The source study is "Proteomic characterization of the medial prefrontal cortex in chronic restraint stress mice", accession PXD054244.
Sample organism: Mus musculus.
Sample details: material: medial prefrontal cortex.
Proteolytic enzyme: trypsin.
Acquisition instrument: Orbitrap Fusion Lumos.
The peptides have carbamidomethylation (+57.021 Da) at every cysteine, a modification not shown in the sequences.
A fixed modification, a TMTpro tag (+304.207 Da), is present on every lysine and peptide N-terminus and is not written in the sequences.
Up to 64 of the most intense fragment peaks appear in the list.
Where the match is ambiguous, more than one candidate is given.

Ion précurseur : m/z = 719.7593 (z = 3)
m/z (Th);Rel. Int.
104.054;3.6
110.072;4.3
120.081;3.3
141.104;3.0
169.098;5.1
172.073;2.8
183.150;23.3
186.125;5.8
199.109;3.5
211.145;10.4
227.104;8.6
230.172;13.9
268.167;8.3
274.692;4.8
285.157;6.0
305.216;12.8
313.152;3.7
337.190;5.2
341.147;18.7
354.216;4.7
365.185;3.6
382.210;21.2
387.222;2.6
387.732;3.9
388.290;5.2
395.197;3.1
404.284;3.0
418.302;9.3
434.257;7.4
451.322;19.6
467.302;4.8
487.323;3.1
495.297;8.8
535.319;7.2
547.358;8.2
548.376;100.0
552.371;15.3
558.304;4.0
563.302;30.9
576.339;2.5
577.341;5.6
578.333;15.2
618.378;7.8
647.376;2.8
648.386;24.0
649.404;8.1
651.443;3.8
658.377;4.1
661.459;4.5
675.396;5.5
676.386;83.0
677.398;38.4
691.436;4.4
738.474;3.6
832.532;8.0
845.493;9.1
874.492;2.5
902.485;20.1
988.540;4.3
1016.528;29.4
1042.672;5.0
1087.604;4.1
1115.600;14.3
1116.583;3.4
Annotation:
m/z 451.322: y1
m/z 548.376: y2
m/z 274.692: y2++
m/z 661.459: y3
m/z 832.532: y5
m/z 1042.672: y7
m/z 434.257: b1
m/z 563.302: b2
m/z 676.386: b3
m/z 902.485: b5
m/z 1016.528: b6
m/z 1115.600: b7
m/z 658.377: b3-H2O
m/z 648.386: a3
m/z 874.492: a5
m/z 1087.604: a7
m/z 172.073: int(GN)
m/z 183.150: int(LP-CO)
m/z 199.109: int(PE-CO)
m/z 211.145: int(LP)
m/z 227.104: int(PE)
m/z 268.167: int(PIG)
m/z 285.157: int(IGN)
m/z 341.147: int(PEN)
m/z 382.210: int(PIGN)
m/z 495.297: int(PIGNI)
m/z 305.216: intact tag
Interpretation: EELPENVPIGNIPK
Reliability: fairly high, 90%
Elemental formula: C85[13C]14H163N19[15N]4O29
Monoisotopic mass: 2156.2338 Da
Bonds covered: 10 of 13
Source protein: Protocadherin 9 (Pcdh9, F8VPK8)
Location: 32-45
Protein's organism: Mus musculus
Precursor neutral mass: 2156.256 Da
Residues whose order the peaks leave open: P4-E5, P8-I9, G10-N11